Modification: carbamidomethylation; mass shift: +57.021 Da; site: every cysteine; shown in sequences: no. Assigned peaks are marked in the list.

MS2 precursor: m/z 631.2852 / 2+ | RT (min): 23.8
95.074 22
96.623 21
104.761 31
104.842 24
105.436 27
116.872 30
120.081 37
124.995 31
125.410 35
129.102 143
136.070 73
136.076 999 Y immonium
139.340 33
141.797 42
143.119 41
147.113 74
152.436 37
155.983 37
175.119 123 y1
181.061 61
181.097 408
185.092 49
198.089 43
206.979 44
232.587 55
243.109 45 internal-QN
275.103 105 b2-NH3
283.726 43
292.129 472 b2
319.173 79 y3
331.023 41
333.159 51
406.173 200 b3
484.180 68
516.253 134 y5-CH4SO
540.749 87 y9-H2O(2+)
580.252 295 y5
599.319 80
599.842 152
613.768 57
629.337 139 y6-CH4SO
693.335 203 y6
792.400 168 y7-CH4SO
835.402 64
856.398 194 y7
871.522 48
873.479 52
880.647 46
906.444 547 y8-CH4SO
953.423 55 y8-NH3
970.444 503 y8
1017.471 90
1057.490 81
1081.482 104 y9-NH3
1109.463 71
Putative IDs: {"YQNYINM(+15.99)GSR": 0.99}
Mass error: +0.1 ppm | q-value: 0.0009 | Observed mass: 1260.556 Da

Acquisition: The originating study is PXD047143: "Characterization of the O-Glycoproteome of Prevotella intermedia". The material is from Prevotella intermedia ATCC 25611 = DSM 20706. Recorded for this sample: strain: ATCC 25611. Digestion enzyme: trypsin. The instrument in this experiment was Orbitrap Fusion Lumos.